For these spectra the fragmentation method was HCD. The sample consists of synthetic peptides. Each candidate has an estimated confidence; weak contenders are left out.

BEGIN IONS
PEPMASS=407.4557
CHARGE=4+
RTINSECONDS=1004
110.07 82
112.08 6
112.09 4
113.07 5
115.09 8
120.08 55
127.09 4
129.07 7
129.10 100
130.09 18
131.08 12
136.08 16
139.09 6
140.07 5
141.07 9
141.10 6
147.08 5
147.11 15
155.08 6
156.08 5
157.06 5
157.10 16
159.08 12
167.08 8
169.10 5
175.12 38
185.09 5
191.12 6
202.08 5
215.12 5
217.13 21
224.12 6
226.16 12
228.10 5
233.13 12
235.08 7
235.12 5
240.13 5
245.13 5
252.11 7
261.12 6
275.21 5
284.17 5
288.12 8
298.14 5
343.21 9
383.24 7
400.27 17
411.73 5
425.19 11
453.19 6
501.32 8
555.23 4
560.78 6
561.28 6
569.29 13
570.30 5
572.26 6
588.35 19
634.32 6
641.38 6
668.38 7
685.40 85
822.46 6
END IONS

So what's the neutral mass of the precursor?
1625.794 Da [(m/z − 1.00728) × 4].

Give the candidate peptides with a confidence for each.
ASSPFSNNHPSTPKR
Posterior probability: 0.99
Also possible: n/a

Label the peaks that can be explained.
mz,ion
175.12,y1+
400.27,y3+
501.32,y4+
588.35,y5+
685.40,y6+
343.21,y6++
822.46,y7+
411.73,y7++
569.29,y10++
159.08,b2+
383.24,y3-NH3+
560.78,y10-NH3++
634.32,y11-NH3++
141.07,b2-H2O+
228.10,b3-H2O+
131.08,a2+
157.10,internal SP-CO
167.08,internal SP-H2O
185.09,internal SP
202.08,internal SN
217.13,internal PF-CO
224.12,internal NH-CO
226.16,internal PK
245.13,internal PF
252.11,internal NH
453.19,internal SNNH
110.07,imm(H)
112.09,imm(R-NH3)
120.08,imm(F)
561.28,y10-NH3++ 13C

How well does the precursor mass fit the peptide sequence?
By calculation the m/z is 407.4550, which means an error of +1.6 ppm.

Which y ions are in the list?
y1, y3, y4, y5, y6, y7 and y10.